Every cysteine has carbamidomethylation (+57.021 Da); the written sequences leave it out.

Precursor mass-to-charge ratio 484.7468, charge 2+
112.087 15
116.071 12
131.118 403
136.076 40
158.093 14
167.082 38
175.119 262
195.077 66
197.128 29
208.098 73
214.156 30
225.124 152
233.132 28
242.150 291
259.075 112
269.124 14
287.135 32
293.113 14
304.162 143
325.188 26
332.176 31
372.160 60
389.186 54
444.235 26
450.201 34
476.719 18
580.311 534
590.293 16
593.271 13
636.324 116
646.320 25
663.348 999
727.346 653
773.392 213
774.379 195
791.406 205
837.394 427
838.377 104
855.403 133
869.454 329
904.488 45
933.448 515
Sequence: LQM(ox)LYER - high
Formula: C42H69N11O13S
Monoisotopic mass: 967.4797 Da
Precursor mass error: -0.7 ppm
Cleavages seen: 5 of 6
Protein's organism: Trypanosoma brucei
Precursor neutral mass: 967.479 Da
Labelled peaks: imm R-17 112.087 | imm Y 136.076 | y1-17 158.093 | y1 175.119 | a2 214.156 | b2-17 225.124 | b2 242.150 | y2-17 287.135 | int(YE) 293.113 | y2 304.162 | b3-64 325.188 | b3-17 372.160 | b3 389.186 | y3-17 450.201 | y4 580.311 | y5-64 663.348 | y5 727.346 | y6-64 791.406 | y6-18 837.394 | y6-17 838.377 | y6 855.403

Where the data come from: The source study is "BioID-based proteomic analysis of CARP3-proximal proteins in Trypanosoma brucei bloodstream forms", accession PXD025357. Taxon: Trypanosoma brucei. The sample: material: cells; time: bloodstream form. Proteins were digested with trypsin. Mass spectrometer: Q Exactive. The software merged each recognised isotope cluster into one peak at charge 1.